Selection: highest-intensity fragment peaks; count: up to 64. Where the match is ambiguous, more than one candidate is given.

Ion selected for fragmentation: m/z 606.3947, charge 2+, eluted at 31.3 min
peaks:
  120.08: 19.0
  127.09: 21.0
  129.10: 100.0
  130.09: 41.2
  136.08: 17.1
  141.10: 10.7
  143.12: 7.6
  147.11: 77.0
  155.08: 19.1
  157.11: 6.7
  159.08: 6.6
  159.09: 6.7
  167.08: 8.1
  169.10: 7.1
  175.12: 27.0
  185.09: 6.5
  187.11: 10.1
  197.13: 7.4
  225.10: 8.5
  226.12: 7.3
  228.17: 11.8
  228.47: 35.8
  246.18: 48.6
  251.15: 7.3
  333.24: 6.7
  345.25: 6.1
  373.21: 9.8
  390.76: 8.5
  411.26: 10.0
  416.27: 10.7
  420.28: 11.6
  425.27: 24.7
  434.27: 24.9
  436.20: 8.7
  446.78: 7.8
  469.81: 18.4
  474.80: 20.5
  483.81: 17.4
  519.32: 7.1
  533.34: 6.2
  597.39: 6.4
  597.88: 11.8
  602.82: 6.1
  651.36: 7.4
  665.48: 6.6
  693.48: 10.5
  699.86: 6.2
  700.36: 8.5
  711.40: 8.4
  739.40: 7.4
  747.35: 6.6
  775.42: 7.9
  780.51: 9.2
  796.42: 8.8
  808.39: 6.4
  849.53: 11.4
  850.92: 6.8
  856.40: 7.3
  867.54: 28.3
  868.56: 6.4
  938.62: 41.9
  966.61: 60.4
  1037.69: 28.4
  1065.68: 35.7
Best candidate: RKLPVVSSVVK
Reliability: almost certain, 98%
Chemical formula: C55H102N16O14; Share of listed intensity explained: 64%; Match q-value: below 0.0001; Neutral mass: 1210.775 Da; Residues whose order the peaks leave open: R1-V6
Assigned peaks: 129.10 y1-H2O, 147.11 y1, 966.61 b9, 246.18 y2, 938.62 a9, 130.09 y1-NH3, 1065.68 b10, 1037.69 a10, 867.54 b8, 434.27 b8^2+, 425.27 b8-H2O^2+, 474.80 b9-H2O^2+, 483.81 b9^2+, 597.88 precursor-NH3^2+, 228.17 y2-H2O, 849.53 b8-H2O, 693.48 b6, 187.11 int(VS), 373.21 int(VVSS), 780.51 b7, 390.76 b7^2+, 197.13 int(PV), 251.15 y5-H2O^2+, 169.10 int(VS-H2O), 665.48 a6, 597.39 precursor-H2O^2+, 533.34 b10^2+, 345.25 y3

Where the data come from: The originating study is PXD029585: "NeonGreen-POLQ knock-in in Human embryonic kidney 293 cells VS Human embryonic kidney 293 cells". The sample material stems from Homo sapiens. Sample conditions: strain: HEK-293T; material: nuclear extract; extract: mNeonGreen-Trap immunoprecipitation. Digestion protease: trypsin. The peptide ions were fragmented by HCD; the mass spectrometer was Orbitrap Exploris 480.